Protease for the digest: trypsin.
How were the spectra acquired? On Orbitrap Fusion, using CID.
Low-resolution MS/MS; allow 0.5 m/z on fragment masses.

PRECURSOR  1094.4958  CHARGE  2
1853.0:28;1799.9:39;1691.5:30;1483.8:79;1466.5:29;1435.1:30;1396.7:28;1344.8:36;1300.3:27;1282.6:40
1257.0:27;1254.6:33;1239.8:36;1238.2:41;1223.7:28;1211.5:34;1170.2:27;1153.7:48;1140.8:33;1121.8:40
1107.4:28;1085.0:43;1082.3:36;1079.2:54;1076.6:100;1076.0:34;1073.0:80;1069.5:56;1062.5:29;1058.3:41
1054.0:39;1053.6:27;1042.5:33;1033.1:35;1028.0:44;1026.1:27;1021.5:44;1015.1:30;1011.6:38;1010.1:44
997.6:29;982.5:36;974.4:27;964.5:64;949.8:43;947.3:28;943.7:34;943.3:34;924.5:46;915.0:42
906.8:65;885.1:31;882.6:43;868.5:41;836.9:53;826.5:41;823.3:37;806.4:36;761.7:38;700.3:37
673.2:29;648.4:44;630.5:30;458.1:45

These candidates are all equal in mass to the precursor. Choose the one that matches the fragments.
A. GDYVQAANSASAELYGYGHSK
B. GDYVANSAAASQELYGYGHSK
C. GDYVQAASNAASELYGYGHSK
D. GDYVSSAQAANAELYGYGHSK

C, which is GDYVQAASNAASELYGYGHSK. For the b and y ions, the match counts are 9 for A, 5 for B, 11 for C and 6 for D.

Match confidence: 98%
Identified fragments:
648.4	y6
924.5	y8
1053.6	y9
1140.8	y10
1211.5	y11
1282.6	y12
1396.7	y13
1483.8	y14
1853.0	y18
1799.9	b18-18